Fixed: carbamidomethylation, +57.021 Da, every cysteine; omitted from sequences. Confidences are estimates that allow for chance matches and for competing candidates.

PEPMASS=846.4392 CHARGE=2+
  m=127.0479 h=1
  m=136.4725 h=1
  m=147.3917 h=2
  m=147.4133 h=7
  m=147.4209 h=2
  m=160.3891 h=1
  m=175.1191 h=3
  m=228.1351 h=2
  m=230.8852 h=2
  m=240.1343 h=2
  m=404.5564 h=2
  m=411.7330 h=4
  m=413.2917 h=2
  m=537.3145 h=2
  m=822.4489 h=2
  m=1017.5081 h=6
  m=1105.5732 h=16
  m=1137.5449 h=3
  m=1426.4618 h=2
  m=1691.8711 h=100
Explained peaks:
175.1191 → y1
537.3145 → y5
822.4489 → y7
1105.5732 → y10
1017.5081 → y9-NH3
127.0479 → b2-H2O
240.1343 → b3-H2O
1137.5449 → b11-H2O
1691.8711 → p
Best candidate: GSLLTDAPDERPPPAR, probability 90%
PTMs: none | Formula: C72H118N22O25 | Calculated mass: 1690.8638 Da | Bonds covered: 4 of 15

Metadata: Species in the dataset: Spodoptera frugiperda and Trichoplusia ni. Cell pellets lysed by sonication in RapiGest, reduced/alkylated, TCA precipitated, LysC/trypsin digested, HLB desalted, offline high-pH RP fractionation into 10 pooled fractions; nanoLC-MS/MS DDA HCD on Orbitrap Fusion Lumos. Recorded for this sample: strain: High Five; material: cells; extract: tryptic peptides, high pH reversed-phase prefractionated; method: MaxQuant Andromeda peak list, HCD FTMS. Digestion of the proteins employed trypsin. Fragment peaks have been charge-reduced to 1+ wherever their charge could be determined.